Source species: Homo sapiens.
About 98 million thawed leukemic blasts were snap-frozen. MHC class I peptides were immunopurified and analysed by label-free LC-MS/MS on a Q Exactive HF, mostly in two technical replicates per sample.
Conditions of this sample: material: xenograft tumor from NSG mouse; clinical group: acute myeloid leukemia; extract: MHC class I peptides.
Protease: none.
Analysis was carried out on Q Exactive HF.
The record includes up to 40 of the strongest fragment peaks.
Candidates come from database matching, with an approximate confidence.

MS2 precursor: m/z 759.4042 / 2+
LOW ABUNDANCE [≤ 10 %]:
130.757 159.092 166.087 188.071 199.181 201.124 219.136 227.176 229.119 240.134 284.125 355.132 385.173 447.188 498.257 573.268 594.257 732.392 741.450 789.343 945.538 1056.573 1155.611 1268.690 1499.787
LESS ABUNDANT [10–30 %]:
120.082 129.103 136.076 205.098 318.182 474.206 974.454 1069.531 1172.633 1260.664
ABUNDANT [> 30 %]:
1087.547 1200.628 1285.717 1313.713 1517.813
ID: KEWESEGKIILW, 99%
Modifications: none | Theoretical neutral mass: 1516.7926 Da | Mass error: +0.8 ppm | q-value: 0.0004 | Source protein: KRAB domain-containing protein 5 (KRBOX5, Q7Z2F6) | Protein positions: 115-126 | Organism: Homo sapiens | Residues the ladder does not order: K1-E2, W3-E4, S5-E6, G7-K8
Explained peaks: parent (1517.813); b10 (1200.628); b9 (1087.547); a11 (1285.717); b11 (1313.713); a10 (1172.633); y2 (318.182); b9-18 (1069.531); b8 (974.454); y1 (205.098); y10 (1260.664); b2-18 (240.134); internal II (227.176); b4 (573.268); imm W (159.092); internal II-28 (199.181); b6 (789.343); y8 (945.538); y9-18 (1056.573)